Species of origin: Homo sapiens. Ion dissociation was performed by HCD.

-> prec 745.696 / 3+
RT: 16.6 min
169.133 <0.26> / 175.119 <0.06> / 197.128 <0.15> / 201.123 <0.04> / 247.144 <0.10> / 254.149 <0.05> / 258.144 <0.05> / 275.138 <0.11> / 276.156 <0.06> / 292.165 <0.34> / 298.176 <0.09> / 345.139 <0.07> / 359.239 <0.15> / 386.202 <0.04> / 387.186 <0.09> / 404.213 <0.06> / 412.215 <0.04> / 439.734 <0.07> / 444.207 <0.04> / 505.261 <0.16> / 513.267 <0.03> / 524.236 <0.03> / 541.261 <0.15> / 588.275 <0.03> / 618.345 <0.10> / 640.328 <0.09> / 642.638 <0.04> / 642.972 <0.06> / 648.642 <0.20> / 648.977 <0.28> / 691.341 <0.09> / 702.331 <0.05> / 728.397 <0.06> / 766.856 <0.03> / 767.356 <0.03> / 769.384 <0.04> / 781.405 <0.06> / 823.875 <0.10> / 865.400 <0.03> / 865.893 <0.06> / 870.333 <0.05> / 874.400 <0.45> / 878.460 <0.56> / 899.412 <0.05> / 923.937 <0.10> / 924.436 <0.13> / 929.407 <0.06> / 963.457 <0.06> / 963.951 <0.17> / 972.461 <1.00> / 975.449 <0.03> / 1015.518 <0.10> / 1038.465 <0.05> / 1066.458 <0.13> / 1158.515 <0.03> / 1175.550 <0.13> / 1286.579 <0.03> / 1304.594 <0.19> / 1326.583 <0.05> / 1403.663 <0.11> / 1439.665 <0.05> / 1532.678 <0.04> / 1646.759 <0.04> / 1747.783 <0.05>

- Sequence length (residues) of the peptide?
  Number of residues: 18.

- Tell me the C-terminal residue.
  K, lysine.

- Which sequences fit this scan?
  {"YKPVTNQ[Deamidated]VEC[Carbamidomethyl]HPYLTQEK": "probable, 85%", "YKPVTN[Deamidated]QVEC[Carbamidomethyl]HPYLTQEK": "outside chance, 10%"}
The doubt is over which residue is modified.

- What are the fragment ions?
  169.13 -> internal PV-CO | 197.13 -> internal PV | 201.12 -> internal VT | 258.14 -> y(2)-H2O | 275.14 -> b(2)-NH3 | 276.16 -> y(2) | 292.17 -> b(2) | 298.18 -> internal PVT | 345.14 -> internal TNQ[Deamidated] | 386.20 -> y(3)-H2O | 387.19 -> y(3)-NH3 | 404.21 -> y(3) | 412.22 -> internal PVTN | 439.73 -> y(7)++ | 444.21 -> internal VTNQ[Deamidated] | 505.26 -> y(4) | 541.26 -> internal PVTNQ[Deamidated] | 588.28 -> y(9)++ | 618.35 -> y(5) | 640.33 -> internal PVTNQ[Deamidated]V | 648.64 -> y(16)+++ | 648.98 -> y(16)+++ isotope | 691.34 -> y(17)+++ | 702.33 -> y(11)++ | 766.86 -> y(12)++ | 767.36 -> y(12)++ isotope | 781.41 -> y(6) | 823.88 -> y(13)++ | 865.40 -> y(14)-H2O++ | 865.89 -> y(14)-NH3++ | 874.40 -> y(14)++ | 878.46 -> y(7) | 923.94 -> y(15)++ | 924.44 -> y(15)++ isotope | 963.46 -> y(16)-H2O++ | 963.95 -> y(16)-NH3++ | 972.46 -> y(16)++ | 1015.52 -> y(8) | 1158.52 -> y(9)-NH3 | 1175.55 -> y(9) | 1286.58 -> y(10)-H2O | 1304.59 -> y(10) | 1403.66 -> y(11) | 1646.76 -> y(13) | 1747.78 -> y(14)